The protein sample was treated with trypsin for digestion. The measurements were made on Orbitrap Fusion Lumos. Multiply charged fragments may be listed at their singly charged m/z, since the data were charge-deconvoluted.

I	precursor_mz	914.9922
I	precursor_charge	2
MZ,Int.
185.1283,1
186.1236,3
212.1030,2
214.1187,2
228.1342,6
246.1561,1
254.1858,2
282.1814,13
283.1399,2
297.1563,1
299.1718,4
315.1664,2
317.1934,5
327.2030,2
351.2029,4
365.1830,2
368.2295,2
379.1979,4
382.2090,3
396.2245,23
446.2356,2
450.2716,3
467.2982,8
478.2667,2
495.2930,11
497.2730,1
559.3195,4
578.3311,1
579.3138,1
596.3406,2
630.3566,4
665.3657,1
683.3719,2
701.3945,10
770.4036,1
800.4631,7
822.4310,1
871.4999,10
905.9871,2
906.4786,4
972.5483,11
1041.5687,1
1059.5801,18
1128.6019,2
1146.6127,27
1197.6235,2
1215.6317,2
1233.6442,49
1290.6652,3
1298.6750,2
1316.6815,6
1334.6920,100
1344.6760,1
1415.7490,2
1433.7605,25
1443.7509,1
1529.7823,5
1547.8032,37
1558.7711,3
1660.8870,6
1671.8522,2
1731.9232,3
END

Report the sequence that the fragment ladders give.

The 2+ precursor ion, m/z 914.9922, has neutral mass 1827.970 Da.

y ions read from the C-terminal end; the starting point is water plus a proton (19.018):
y2 246.1561: +227.1383 = a gap (could be A + R, or L/I + N, or Q + V, in either order)
y3 317.1934: +71.0373 = A
y4 446.2356: +129.0422 = E
y5 559.3195: +113.0839 = L/I
y6 630.3566: +71.0371 = A
y7 701.3945: +71.0379 = A
y8 800.4631: +99.0686 = V
y9 871.4999: +71.0368 = A
y10 972.5483: +101.0484 = T
y11 1059.5801: +87.0318 = S
y12 1146.6127: +87.0326 = S
y13 1233.6442: +87.0315 = S
y14 1334.6920: +101.0478 = T
y15 1433.7605: +99.0685 = V
y16 1547.8032: +114.0427 = N
y17 1660.8870: +113.0838 = L/I
y18 1731.9232: +71.0362 = A
What is left from the last y ion to MH+: 97.05 = P

b ions, from the N-terminus, starting at a proton (1.007):
b 282.1814: +281.1741 = a gap, left open
b 396.2245: +114.0431 = N
b 495.2930: +99.0685 = V
b 596.3406: +101.0476 = T
b 683.3719: +87.0313 = S
b 770.4036: +87.0317 = S

These singly charged ions give only part of the sequence: PALNVTSSSTAVAALEA<gap 227.1383>. L stands for leucine or isoleucine, which have the same mass.

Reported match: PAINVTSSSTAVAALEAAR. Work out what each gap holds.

Gap 227.1383 -> AR (227.138)
Its calculated mass is 1827.969 Da, and the precursor gives 1827.970.

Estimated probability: 99%
Peak annotations: 246.1561 (y2), 317.1934 (y3), 446.2356 (y4), 559.3195 (y5), 630.3566 (y6), 701.3945 (y7), 800.4631 (y8), 871.4999 (y9), 972.5483 (y10), 1059.5801 (y11), 1146.6127 (y12), 1233.6442 (y13), 1334.6920 (y14), 1433.7605 (y15), 1547.8032 (y16), 1660.8870 (y17), 1731.9232 (y18), 282.1814 (b3), 396.2245 (b4), 495.2930 (b5), 596.3406 (b6), 683.3719 (b7), 770.4036 (b8), 1041.5687 (y11-H2O), 1215.6317 (y13-H2O), 1316.6815 (y14-H2O), 1415.7490 (y15-H2O), 1529.7823 (y16-H2O), 822.4310 (y17-NH3++), 379.1979 (b4-NH3), 478.2667 (b5-NH3), 578.3311 (b6-H2O), 579.3138 (b6-NH3), 665.3657 (b7-H2O), 254.1858 (a3), 368.2295 (a4), 467.2982 (a5), 905.9871 (precursor-H2O++), 906.4786 (precursor-NH3++), 185.1283 (int. AI), 186.1236 (int. NV-CO), 214.1187 (int. NV), 228.1342 (int. IN), 297.1563 (int. NVT-H2O), 299.1718 (int. AIN), 315.1664 (int. NVT), 327.2030 (int. INV)